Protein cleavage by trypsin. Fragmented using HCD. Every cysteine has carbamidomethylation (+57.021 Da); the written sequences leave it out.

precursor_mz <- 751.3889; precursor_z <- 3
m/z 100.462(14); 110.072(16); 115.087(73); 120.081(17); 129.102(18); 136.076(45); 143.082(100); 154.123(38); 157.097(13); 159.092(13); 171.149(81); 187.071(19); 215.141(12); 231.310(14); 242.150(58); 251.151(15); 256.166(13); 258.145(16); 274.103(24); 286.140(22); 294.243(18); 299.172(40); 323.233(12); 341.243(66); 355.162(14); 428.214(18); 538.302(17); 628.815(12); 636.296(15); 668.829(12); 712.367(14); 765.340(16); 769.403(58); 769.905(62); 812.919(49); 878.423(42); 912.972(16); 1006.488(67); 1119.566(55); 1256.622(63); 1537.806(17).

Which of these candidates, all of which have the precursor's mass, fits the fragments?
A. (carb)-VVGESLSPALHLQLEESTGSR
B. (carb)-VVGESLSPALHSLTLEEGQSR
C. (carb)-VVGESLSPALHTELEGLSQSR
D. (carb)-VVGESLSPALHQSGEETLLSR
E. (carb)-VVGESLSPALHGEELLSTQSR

A
b and y ions that find a matching peak: 15 for A, 11 for B, 11 for C, 11 for D and 11 for E.

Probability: 85%
Labelled peaks:
b1	143.082
a1	115.087
y9	1006.488
y11	1256.622
y14²⁺ isotope	769.905
b2	242.150
y14²⁺	769.403
y10	1119.566
y15²⁺	812.919
y8	878.423
b3	299.172
GES internal	274.103
VGE internal	286.140
GE internal	187.071
b4	428.214
VG-CO internal	129.102
y14	1537.806
y17²⁺	912.972
Imm-H	110.072
y7	765.340
y6	636.296
LH internal	251.151
y13-NH3²⁺	712.367
VG internal	157.097
y11²⁺	628.815